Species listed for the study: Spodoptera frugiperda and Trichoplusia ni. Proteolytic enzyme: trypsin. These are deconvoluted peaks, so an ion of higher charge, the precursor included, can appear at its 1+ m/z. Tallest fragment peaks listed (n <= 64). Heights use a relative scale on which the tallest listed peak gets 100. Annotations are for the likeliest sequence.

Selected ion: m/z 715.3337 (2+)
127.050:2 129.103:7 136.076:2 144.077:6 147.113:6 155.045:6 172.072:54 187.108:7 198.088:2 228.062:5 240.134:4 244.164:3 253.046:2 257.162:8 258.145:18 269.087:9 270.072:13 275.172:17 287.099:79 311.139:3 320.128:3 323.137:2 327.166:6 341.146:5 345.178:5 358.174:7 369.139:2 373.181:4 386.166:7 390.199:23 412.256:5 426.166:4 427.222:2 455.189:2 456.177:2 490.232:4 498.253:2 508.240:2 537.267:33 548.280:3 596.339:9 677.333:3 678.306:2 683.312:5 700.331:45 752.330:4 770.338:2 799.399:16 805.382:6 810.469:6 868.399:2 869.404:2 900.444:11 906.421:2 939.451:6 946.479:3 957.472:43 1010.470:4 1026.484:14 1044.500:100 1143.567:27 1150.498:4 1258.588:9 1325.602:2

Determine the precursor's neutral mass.
1428.653 Da = 2 × (m/z − 1.00728).

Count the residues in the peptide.
Number of residues: 13.

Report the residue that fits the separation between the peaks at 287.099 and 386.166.
Here the gap is 99.067, a match for valine (V) with its residue mass of 99.068.

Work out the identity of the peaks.
147.11 is y1 +K; 275.17 is y2 +Q; 390.20 is y3 +D; 537.27 is y4 +F; 700.33 is y5 +Y; 799.40 is y6 +V; 900.44 is y7 +T; 957.47 is y8 +G; 1044.50 is y9 +S; 1143.57 is y10 +V; 1258.59 is y11 +D; 172.07 is b2 +NG; 287.10 is b3 +D; 386.17 is b4 +V; 129.10 is y1-H2O; 257.16 is y2-H2O; 258.15 is y2-NH3; 939.45 is y8-H2O; 1026.48 is y9-H2O; 155.05 is b2-NH3; 269.09 is b3-H2O; 270.07 is b3-NH3; 369.14 is b4-NH3; 455.19 is b5-H2O; 456.18 is b5-NH3; 144.08 is a2; 358.17 is a4; 187.11 is VS internal; 311.14 is YF internal; 345.18 is VSGT internal; 426.17 is YFD internal; 136.08 is immonium Y

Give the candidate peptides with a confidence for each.
NGDVSGTVYFDQK [0.99]

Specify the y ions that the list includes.
y1, y2, y3, y4, y5, y6, y7, y8, y9, y10 and y11.

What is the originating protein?
Superoxide dismutase [Cu-Zn] (LOC113505811, A0A7E5WV88, Trichoplusia ni), residues 10 to 22.